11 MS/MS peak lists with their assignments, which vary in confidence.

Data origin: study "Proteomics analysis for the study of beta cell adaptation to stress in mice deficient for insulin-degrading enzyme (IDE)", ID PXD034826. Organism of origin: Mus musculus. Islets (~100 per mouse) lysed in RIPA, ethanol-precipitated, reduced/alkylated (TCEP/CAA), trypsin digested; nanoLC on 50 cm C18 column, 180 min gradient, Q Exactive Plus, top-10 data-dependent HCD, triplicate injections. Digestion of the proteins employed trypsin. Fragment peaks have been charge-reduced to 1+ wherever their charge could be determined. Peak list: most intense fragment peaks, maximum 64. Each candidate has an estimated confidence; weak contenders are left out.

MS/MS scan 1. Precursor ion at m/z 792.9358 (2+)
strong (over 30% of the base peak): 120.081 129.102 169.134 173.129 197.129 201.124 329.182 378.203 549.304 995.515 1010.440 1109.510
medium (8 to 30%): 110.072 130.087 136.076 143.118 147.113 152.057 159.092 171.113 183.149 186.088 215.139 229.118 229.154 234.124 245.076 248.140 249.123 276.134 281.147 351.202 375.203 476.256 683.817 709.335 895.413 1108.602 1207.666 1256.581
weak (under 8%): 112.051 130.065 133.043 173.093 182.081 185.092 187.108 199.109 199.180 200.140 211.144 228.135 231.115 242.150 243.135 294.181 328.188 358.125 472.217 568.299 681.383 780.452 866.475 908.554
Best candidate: NANKPLLDEIVPVY (99%)
Modifications: none | Molecular formula: C73H117N17O22 | Mass error: +0.7 ppm | Bonds covered: 7 of 13 | Observed mass: 1583.857 Da
Peaks accounted for:
| m/z | ion |
|---|---|
| 378.203 | y3 |
| 995.515 | b9 |
| 136.076 | Imm-Y |
| 1207.666 | b11 |
| 281.147 | y2 |
| 1108.602 | b10 |
| 186.088 | b2 |
| 866.475 | b8 |
| 182.081 | y1 |

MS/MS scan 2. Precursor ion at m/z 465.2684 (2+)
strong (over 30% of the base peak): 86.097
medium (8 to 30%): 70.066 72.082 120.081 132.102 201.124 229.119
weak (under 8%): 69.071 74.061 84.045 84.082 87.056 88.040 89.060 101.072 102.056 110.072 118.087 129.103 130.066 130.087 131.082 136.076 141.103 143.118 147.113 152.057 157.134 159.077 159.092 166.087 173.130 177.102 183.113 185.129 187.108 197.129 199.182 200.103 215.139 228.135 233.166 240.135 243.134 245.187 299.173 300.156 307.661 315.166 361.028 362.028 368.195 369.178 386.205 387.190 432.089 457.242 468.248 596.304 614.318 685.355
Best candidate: DLASVQALL (99%)
Modifications: none | Molecular formula: C41H72N10O14 | Mass error: -0.8 ppm | Bonds covered: 6 of 8 | Observed mass: 928.522 Da
Peaks accounted for:
| m/z | ion |
|---|---|
| 86.097 | Imm-L/I |
| 201.124 | a2 |
| 132.102 | y1 |
| 72.082 | Imm-V |
| 229.119 | b2 |
| 84.045 | Imm-Q-NH3 |
| 101.072 | Imm-Q |
| 468.248 | b5-H2O |
| 131.082 | AS-CO internal |
| 369.178 | b4-H2O |
| 300.156 | b3 |
| 245.187 | y2 |
| 159.077 | AS internal |
| 157.134 | LA-CO internal |
| 386.205 | ASVQ internal |
| 185.129 | LA internal |
| 685.355 | b7 |
| 187.108 | SV internal |
| 88.040 | a1 |
| 315.166 | SVQ internal |
| 200.103 | QA internal |
| 228.135 | VQ internal |
| 614.318 | b6 |
| 596.304 | b6-H2O |
| 299.173 | VQA internal |
| 387.190 | b4 |

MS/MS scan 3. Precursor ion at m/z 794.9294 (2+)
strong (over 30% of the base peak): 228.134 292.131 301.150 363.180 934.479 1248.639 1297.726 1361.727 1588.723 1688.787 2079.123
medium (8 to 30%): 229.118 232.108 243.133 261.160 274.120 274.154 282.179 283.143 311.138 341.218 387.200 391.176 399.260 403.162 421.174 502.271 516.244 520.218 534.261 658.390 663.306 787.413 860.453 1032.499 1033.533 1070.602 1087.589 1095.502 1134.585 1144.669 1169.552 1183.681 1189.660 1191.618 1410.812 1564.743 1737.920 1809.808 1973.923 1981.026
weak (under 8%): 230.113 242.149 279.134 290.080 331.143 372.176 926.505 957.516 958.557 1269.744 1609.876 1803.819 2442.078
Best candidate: NILGGTVFREPIIC(cam) (99%)
Modifications: carbamidomethylation on C14 | Molecular formula: C71H117N19O20S | Mass error: -0.0 ppm | Bonds covered: 10 of 13 | Observed mass: 1587.844 Da
Peaks accounted for:
| m/z | ion |
|---|---|
| 1248.639 | y11 |
| 1361.727 | y12 |
| 228.134 | b2 |
| 292.131 | y2 |
| 1297.726 | b12 |
| 934.479 | y7 |
| 341.218 | b3 |
| 1191.618 | y10 |
| 1087.589 | b10 |
| 1410.812 | b13 |
| 274.120 | y2-H2O |
| 787.413 | y6 |
| 1134.585 | y9 |
| 502.271 | y4 |
| 958.557 | b9 |

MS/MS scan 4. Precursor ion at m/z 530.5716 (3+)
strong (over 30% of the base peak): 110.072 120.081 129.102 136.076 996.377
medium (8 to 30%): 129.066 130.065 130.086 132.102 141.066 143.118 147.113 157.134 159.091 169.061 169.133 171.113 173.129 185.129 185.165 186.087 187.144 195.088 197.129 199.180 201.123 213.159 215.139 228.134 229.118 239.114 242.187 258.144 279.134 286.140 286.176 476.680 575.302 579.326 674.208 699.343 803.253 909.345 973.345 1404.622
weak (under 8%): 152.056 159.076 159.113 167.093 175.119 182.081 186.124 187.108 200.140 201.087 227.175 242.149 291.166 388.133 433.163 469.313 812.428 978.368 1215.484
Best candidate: GQFSTDELVAEVEK + a calcium ion in place of two protons (+37.947 Da) (site open) (40%)
Observed mass: 1588.693 Da
Peaks accounted for:
| m/z | ion |
|---|---|
| 120.081 | Imm-F |
| 129.102 | y1-H2O |
| 147.113 | y1 |
| 803.253 | b7 |
| 130.086 | y1-NH3 |
| 1404.622 | y12 |
| 186.087 | b2 |
| 169.061 | b2-NH3 |
| 258.144 | y2-H2O |
| 575.302 | y5 |
| 674.208 | b6 |
| 1215.484 | b11 |

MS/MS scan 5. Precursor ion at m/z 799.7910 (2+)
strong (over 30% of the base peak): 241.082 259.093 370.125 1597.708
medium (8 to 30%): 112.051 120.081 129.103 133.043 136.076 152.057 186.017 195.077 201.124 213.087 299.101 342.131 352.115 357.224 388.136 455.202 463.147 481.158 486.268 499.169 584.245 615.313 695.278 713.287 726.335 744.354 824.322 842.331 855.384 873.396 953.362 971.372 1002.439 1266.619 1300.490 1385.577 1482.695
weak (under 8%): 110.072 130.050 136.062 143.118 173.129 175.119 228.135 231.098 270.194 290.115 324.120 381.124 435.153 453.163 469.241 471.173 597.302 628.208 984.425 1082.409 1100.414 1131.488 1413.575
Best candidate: EEEEEEEDTETTE (99%)
Modifications: none | Molecular formula: C61H91N13O37 | Mass error: +2.2 ppm | Bonds covered: 6 of 12 | Observed mass: 1597.567 Da
Peaks accounted for:
| m/z | ion |
|---|---|
| 241.082 | b2-H2O |
| 259.093 | b2 |
| 370.125 | b3-H2O |
| 499.169 | b4-H2O |
| 388.136 | b3 |
| 824.322 | y7 |
| 953.362 | y8 |
| 695.278 | y6 |
| 1082.409 | y9 |
| 231.098 | a2 |
| 628.208 | b5-H2O |
| 130.050 | y1-H2O |

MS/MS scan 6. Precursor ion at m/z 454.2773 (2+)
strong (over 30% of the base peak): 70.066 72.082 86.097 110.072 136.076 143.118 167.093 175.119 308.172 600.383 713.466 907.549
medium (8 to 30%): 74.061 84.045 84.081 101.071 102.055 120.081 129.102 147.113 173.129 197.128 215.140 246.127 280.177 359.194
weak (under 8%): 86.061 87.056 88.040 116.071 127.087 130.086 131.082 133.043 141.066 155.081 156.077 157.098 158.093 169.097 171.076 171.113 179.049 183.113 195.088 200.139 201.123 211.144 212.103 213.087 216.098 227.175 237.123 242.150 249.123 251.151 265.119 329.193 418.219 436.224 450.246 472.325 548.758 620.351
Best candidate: no peptide assigned
Observed mass: 906.540 Da

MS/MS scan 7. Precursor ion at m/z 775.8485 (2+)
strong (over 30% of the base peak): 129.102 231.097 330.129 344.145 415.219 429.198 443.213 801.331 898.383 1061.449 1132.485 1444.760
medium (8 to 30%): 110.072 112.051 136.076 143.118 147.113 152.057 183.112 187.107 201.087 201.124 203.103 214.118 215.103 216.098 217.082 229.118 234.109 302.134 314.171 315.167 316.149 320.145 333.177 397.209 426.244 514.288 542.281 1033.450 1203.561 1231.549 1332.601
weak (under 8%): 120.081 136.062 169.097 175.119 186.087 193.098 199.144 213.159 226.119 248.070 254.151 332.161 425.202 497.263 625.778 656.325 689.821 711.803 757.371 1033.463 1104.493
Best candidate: RPSANC(cam)DPYAVTEA (90%)
Modifications: carbamidomethylation on C6 | Molecular formula: C64H99N19O24S | Mass error: -0.4 ppm | Bonds covered: 6 of 13 | Observed mass: 1549.682 Da
Peaks accounted for:
| m/z | ion |
|---|---|
| 1132.485 | b10 |
| 801.331 | b7 |
| 1061.449 | b9 |
| 898.383 | b8 |
| 201.087 | y2-H2O |
| 136.076 | Imm-Y |
| 1231.549 | b11 |
| 1203.561 | a11 |
| 1033.450 | a9 |
| 320.145 | y3 |
| 1332.601 | b12 |
| 302.134 | y3-H2O |
| 1104.493 | a10 |
| 332.161 | PYA internal |

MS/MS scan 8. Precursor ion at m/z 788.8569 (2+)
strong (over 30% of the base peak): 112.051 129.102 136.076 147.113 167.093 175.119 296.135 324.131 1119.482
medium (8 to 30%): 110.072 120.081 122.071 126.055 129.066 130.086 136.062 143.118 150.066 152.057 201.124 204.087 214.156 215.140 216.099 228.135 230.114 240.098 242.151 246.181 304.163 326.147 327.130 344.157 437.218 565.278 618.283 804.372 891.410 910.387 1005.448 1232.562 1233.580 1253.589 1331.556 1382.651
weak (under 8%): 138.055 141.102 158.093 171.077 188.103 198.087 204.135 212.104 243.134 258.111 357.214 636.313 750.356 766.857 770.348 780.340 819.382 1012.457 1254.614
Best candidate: (cam)-HELQANC(cam)YEEVK (45%); else H(cam)ELQANC(cam)YEEVK (30%); else HE(cam)LQANC(cam)YEEVK (10%)
The peaks do not settle the modification site.
Observed mass: 1575.699 Da
Peaks accounted for under the best match:
| m/z | ion |
|---|---|
| 167.093 | a1 |
| 129.102 | y1-H2O |
| 324.131 | b2 |
| 147.113 | y1 |
| 136.076 | Imm-Y |
| 296.135 | a2 |
| 1253.589 | y10 |
| 618.283 | y10-H2O²⁺ |
| 110.072 | Imm-H |
| 130.086 | y1-NH3 |
| 246.181 | y2 |
| 214.156 | LQ-CO internal |
| 437.218 | b3 |
| 242.151 | LQ internal |
| 215.140 | EL-CO internal |
| 565.278 | b4 |
| 1382.651 | y11 |
| 1331.556 | b10 |
| 910.387 | b7 |
| 750.356 | b6 |
| 780.340 | precursor-NH3²⁺ |
| 1012.457 | y8 |
| 357.214 | y3-H2O |
| 636.313 | b5 |
| 243.134 | EL internal |

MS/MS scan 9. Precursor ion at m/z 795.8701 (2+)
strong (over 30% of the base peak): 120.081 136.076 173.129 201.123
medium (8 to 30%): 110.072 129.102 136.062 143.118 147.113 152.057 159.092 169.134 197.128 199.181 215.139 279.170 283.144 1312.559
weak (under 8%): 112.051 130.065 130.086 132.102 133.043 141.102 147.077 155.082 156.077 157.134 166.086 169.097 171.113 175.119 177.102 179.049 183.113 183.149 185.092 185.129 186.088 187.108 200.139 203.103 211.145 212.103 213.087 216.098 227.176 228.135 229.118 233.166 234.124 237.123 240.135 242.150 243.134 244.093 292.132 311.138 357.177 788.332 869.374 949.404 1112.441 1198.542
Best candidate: SIYGEKFEDENFI (30%)
Observed mass: 1589.726 Da
Peaks accounted for:
| m/z | ion |
|---|---|
| 120.081 | Imm-F |
| 136.076 | Imm-Y |
| 173.129 | a2 |
| 201.123 | b2 |
| 279.170 | y2 |
| 1312.559 | b11 |
| 244.093 | EN internal |
| 132.102 | y1 |
| 216.098 | EN-CO internal |
| 183.113 | b2-H2O |
| 1198.542 | b10 |

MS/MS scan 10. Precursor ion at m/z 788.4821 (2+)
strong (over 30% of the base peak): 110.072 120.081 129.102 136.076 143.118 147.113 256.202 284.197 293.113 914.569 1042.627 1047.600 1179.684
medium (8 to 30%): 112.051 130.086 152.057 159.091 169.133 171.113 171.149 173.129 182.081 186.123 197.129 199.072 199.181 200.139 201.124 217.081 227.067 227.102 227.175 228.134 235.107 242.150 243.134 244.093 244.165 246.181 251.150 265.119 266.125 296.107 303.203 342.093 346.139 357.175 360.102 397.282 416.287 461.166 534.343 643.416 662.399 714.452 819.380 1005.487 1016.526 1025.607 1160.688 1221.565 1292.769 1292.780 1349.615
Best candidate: (cam)-LLIHQSLAGGIIGVK (85%)
Modifications: carbamidomethylation on the N-terminus | Molecular formula: C72H126N20O19 | Mass error: -0.7 ppm | Bonds covered: 12 of 14 | Observed mass: 1574.950 Da
Peaks accounted for:
| m/z | ion |
|---|---|
| 1179.684 | y12 |
| 256.202 | a2 |
| 284.197 | b2 |
| 143.118 | a1 |
| 129.102 | y1-H2O |
| 110.072 | Imm-H |
| 914.569 | y10 |
| 147.113 | y1 |
| 1047.600 | b10 |
| 1042.627 | y11 |
| 303.203 | y3 |
| 199.181 | LI-CO internal |
| 1160.688 | b11 |
| 130.086 | y1-NH3 |
| 266.125 | HQ internal |
| 173.129 | SL-CO internal |
| 416.287 | y4 |
| 1025.607 | y11-NH3 |
| 714.452 | y8 |
| 397.282 | b3 |
| 251.150 | IH internal |
| 201.124 | SL internal |
| 242.150 | LAG internal |
| 1292.769 | y13 |
| 228.134 | GGI internal |
| 246.181 | y2 |
| 662.399 | b5 |
| 171.113 | b1 |
| 227.175 | LI internal |
| 534.343 | b4 |
| 643.416 | y7 |

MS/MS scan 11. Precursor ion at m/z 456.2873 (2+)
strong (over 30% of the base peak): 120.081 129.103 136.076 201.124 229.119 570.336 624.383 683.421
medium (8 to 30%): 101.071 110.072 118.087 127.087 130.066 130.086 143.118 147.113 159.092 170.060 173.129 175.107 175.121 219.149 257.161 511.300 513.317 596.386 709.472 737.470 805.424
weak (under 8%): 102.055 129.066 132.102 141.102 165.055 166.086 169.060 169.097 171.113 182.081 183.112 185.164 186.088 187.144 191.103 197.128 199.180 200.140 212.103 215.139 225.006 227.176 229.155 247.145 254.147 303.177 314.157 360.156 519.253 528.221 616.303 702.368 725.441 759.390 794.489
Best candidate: RGSPLLIGV (50%)
Observed mass: 910.560 Da
Peaks accounted for:
| m/z | ion |
|---|---|
| 624.383 | b6 |
| 709.472 | a7 |
| 175.107 | y2 |
| 511.300 | b5 |
| 118.087 | y1 |
| 596.386 | a6 |
| 737.470 | b7 |
| 794.489 | b8 |
| 247.145 | b5-H2O²⁺ |